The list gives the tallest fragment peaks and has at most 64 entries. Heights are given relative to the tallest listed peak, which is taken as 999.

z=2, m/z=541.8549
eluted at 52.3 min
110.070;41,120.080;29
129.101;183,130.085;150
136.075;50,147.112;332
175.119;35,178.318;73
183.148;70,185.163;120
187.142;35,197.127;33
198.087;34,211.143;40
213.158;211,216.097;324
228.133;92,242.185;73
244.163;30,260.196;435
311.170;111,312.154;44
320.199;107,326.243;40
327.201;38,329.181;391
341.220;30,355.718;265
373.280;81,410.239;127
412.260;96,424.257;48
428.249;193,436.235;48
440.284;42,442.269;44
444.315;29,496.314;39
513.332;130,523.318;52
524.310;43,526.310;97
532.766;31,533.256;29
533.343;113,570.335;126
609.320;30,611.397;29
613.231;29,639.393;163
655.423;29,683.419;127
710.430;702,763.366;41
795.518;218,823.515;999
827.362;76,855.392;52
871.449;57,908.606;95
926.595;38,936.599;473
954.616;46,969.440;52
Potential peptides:
- RAIANLAILK: secure
PTMs: none; Formula: C49H91N15O12; Monoisotopic mass: 1081.6972 Da; Precursor mass error: -1.8 ppm; Share of listed intensity explained: 59%; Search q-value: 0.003
Assignments: y1-H2O (129.101); y1-NH3 (130.085); y1 (147.112); int NL (228.133); y2-H2O (242.185); y2 (260.196); b6^2 (320.199); b7^2 (355.718); y3 (373.280); b4 (412.260); y4 (444.315); b5 (526.310); prec-NH3^2 (533.343); a6 (611.397); b6 (639.393); b7 (710.430); a8 (795.518); b8 (823.515); a9 (908.606); y9 (926.595); b9 (936.599)

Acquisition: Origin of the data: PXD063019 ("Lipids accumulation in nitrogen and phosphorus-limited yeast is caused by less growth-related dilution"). The study covers Yarrowia lipolytica and Rhodotorula toruloides. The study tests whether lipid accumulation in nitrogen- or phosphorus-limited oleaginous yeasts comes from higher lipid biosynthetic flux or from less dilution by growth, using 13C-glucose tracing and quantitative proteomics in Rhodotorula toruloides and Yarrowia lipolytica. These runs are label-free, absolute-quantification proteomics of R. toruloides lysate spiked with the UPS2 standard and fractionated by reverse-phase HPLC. Experimental condition: strain: IFO0880; material: cells; method: label-free data-dependent acquisition, Orbitrap Fusion Lumos. Proteolysis was carried out with trypsin. Peptide fragmentation: HCD.